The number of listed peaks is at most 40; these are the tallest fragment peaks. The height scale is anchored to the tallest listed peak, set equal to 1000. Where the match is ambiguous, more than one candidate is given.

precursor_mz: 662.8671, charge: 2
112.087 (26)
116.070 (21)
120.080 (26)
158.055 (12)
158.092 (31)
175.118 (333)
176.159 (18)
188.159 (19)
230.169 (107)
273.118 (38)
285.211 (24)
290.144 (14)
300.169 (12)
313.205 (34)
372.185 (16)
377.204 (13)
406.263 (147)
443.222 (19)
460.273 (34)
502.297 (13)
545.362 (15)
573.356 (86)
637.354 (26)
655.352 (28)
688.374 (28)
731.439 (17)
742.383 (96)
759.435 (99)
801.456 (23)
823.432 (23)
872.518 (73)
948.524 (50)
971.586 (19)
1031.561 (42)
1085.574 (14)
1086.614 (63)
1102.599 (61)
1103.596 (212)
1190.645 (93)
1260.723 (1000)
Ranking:
1. (+229.16)-M(+15.99)FLWLVDR (confidence 0.99)
Elemental formula: C60[13C]4H98N13[15N]O14S
Cleavages seen: 6 of 7
Neutral mass: 1323.720 Da
Ions assigned:
* 175.118 = y1
* 290.144 = y2
* 502.297 = y4
* 688.374 = y5
* 801.456 = y6
* 948.524 = y7
* 377.204 = b1
* 637.354 = b3
* 823.432 = b4
* 158.092 = y1-NH3
* 273.118 = y2-NH3
* 372.185 = y3-NH3
* 460.273 = b2-CH4SO
* 573.356 = b3-CH4SO
* 759.435 = b4-CH4SO
* 872.518 = b5-CH4SO
* 971.586 = b6-CH4SO
* 1086.614 = b7-CH4SO
* 112.087 = imm(R-NH3)
* 120.080 = imm(F)
* 230.169 = whole tag

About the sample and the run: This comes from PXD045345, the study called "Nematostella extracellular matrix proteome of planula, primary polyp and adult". Species: Nematostella vectensis. Experimental condition: material: decellularized mesoglea (extracellular matrix). Cleavage enzyme: trypsin. Which instrument? Q Exactive.